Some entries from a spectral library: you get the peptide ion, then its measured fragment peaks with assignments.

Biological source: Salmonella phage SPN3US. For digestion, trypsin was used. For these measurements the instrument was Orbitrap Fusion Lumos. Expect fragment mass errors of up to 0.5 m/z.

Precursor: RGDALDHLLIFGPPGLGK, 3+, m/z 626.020
```text
[110.19,2479]
[120.14,572] "immonium F"
[129.22,715]
[157.14,1217]
[183.21,630]
[185.21,975]
[186.20,618]
[187.19,712]
[199.23,928]
[201.20,533]
[204.25,806]
[211.29,535]
[227.17,671]
[298.23,535]
[342.26,527]
[369.38,2232]
[374.41,555]
[383.18,8202] "b7++ or b4-NH3"
[383.79,4209]
[397.26,615]
[399.21,548]
[414.23,577]
[422.28,652]
[425.68,1533]
[426.33,827]
[430.93,762]
[439.92,9999] "b8++"
[440.92,1135]
[471.28,754] "y5"
[482.41,1157]
[495.32,571] "b5-H2O"
[496.27,3845] "b9++"
[496.88,2807]
[501.26,581]
[512.27,530]
[513.26,1627] "b5"
[527.29,557]
[552.78,850] "b10++"
[553.41,1176]
[565.25,997]
[566.20,525]
[568.33,2319] "y6"
[569.34,1367]
[576.85,947]
[581.35,530]
[598.33,911]
[608.29,1169] "y7-NH3"
[609.25,721]
[614.33,654]
[628.28,3054] "b6"
[629.26,1124] "b6 13C"
[655.37,612]
[678.33,842]
[679.32,544]
[685.29,587]
[749.31,835]
[765.29,2013] "b7"
[766.33,960] "b7 13C"
[772.40,2888] "y8"
[773.38,1743] "y8 13C"
[885.44,1712] "y9"
[886.44,1282]
[998.47,1399] "y10"
[999.47,992] "y10 13C"
```
Match probability: 0.99

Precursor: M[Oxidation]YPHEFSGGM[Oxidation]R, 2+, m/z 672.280
```text
[112.27,493]
[129.13,1871]
[136.12,708] "immonium Y"
[147.13,717]
[152.05,820]
[166.07,527]
[171.17,497]
[175.13,3364] "y1"
[185.25,732]
[209.27,486]
[213.25,543]
[218.13,703]
[219.16,1090]
[235.24,1406]
[244.25,498]
[257.16,615]
[267.25,501]
[283.10,2401] "a2"
[284.15,487]
[299.26,621]
[311.28,970] "b2"
[312.26,503]
[321.13,1120]
[328.28,511]
[359.24,673]
[395.31,499]
[399.32,792]
[413.22,884]
[427.22,525]
[436.52,871]
[441.56,946]
[468.88,1968] "y8++"
[480.29,728]
[481.28,519]
[485.25,2308]
[498.24,1426]
[516.30,1174]
[517.31,2971] "a4 or y9++"
[526.28,907]
[557.32,2212]
[558.35,1778]
[565.57,579]
[566.43,720]
[598.00,709]
[599.00,536]
[606.37,757]
[608.43,2110]
[610.49,505]
[612.33,773]
[613.34,749]
[626.51,643]
[628.35,1543]
[636.46,994]
[640.31,2036]
[654.40,9999]
[655.33,2014]
[663.30,1749] "parent-H2O++"
[663.91,1562]
[670.25,786] "y6"
[735.37,1444]
[799.34,688] "y7"
[936.50,518] "y8"
[969.46,1813]
[1033.48,1246] "y9"
```
Match probability: 0.99

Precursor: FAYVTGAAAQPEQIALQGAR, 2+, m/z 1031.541
```text
[110.03,3520]
[120.14,895]
[129.10,757]
[136.10,2812] "immonium Y"
[175.11,2029] "y1"
[181.03,1050]
[201.14,745] "b2-H2O"
[209.21,2110]
[219.15,1985] "b2"
[226.23,814]
[229.14,830] "y2-NH3"
[235.21,1542]
[282.14,2966]
[283.10,1496]
[303.18,1033] "y3"
[305.15,3132]
[306.20,1922]
[323.07,2069]
[337.12,1155]
[355.17,748]
[372.22,1222]
[382.15,3383] "b3"
[403.16,779]
[431.14,1489] "y4"
[453.22,1060] "a4"
[464.14,773] "b4-NH3"
[479.27,872]
[500.26,793]
[502.30,875]
[507.30,2365]
[508.31,1639]
[524.29,1498]
[544.24,906] "y5"
[593.34,850]
[615.29,1677] "y6"
[634.34,894]
[665.27,791]
[713.88,788]
[728.41,864] "y7"
[744.09,748]
[746.34,1106]
[753.31,855] "a8"
[777.79,1402]
[780.13,782]
[781.34,1188] "b8"
[825.73,862]
[852.57,864]
[856.51,835] "y8"
[857.97,2065]
[858.89,2671]
[890.84,2314]
[918.35,812]
[919.35,1031]
[966.45,1119]
[967.51,1579] "y9-H2O"
[998.52,1083]
[999.46,3591]
[1013.52,1012]
[1022.48,1030] "parent-H2O++"
[1082.58,9999] "y10"
[1083.60,1127] "y10 13C"
[1210.54,1775] "y11"
[1281.60,2120] "y12"
[1352.60,810] "y13"
```
Match probability: 0.99

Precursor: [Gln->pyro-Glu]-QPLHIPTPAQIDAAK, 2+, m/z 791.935
```text
[101.15,655]
[110.08,2500] "immonium H"
[120.04,2120]
[129.07,2253] "y1-H2O"
[130.13,1013]
[147.11,1565] "y1"
[159.10,655]
[173.23,680]
[175.14,1306]
[183.12,789]
[186.16,815]
[187.13,765]
[199.16,727]
[200.14,871] "y2-H2O"
[201.07,742]
[218.22,792] "y2"
[219.21,950]
[223.11,2152]
[226.11,702]
[228.19,673]
[240.14,806]
[244.26,851]
[251.16,1334]
[257.09,735]
[258.14,677]
[272.16,1715] "y3-NH3"
[289.19,784] "y3"
[297.07,1310]
[333.21,1615]
[339.10,772]
[359.17,658]
[364.21,678]
[404.29,1332] "y4"
[410.19,655]
[431.22,4577] "a4"
[441.21,746] "b4-H2O"
[455.23,898]
[459.21,9999] "b4"
[460.18,940] "b4 13C"
[517.20,842] "y5"
[525.17,1316]
[537.23,763]
[544.27,4904] "a5"
[545.23,720]
[572.24,4555] "b5"
[608.29,768]
[723.40,676]
[747.37,644]
[770.38,1197] "b7"
[782.69,1121] "parent-H2O++"
[797.33,1095]
[813.35,2986] "y8"
[896.37,726] "y9-H2O"
[929.49,840]
[968.46,951]
[993.43,717] "y10-H2O"
[997.45,940]
[1011.42,8368] "y10"
[1012.38,1132] "y10 13C"
[1032.42,861]
[1066.51,644] "b10"
[1099.38,855]
[1110.45,914]
[1124.48,980] "y11"
```
Match probability: 0.99

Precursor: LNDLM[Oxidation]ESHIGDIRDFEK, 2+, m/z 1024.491
```text
[110.12,832] "immonium H"
[129.17,909] "y1-H2O"
[147.18,1196] "y1"
[175.16,1443]
[228.11,1944] "b2"
[230.13,986]
[258.23,879]
[277.12,1115]
[326.19,1182] "b3-NH3"
[343.11,8446] "b3"
[344.15,1964]
[354.13,854]
[371.30,4643]
[372.25,2324]
[423.24,1675] "y3"
[426.15,1066]
[428.29,1283] "a4"
[456.20,1601] "b4"
[490.21,809] "y8++"
[538.28,1075] "y4"
[615.58,925] "y10++"
[679.37,2346]
[680.32,1514]
[694.34,1268] "y5"
[765.28,1321]
[789.54,933]
[790.36,987] "y6-NH3"
[801.39,978] "b7-H2O"
[807.42,9999] "y6"
[808.38,6728] "y6 13C"
[818.40,1182]
[822.00,2186]
[833.19,896]
[851.29,1349]
[854.00,1925]
[879.13,1155]
[892.33,1213]
[893.33,858]
[910.59,1178]
[911.31,1263]
[922.39,869] "y7"
[928.60,2024]
[936.48,865]
[951.97,1482]
[956.42,1044] "b8"
[957.51,1640]
[960.87,1354]
[962.34,969]
[979.41,4311] "y8"
[980.44,3806]
[984.23,3520]
[992.86,9540]
[993.51,2734]
[1005.40,925]
[1006.56,1867]
[1015.92,2910]
[1092.55,2663] "y9"
[1093.50,2253] "y9 13C"
[1178.54,987]
[1229.61,1117] "y10"
[1230.50,1819]
[1241.45,820] "b11"
[1242.43,972]
[1317.61,1164]
```
Match probability: 0.99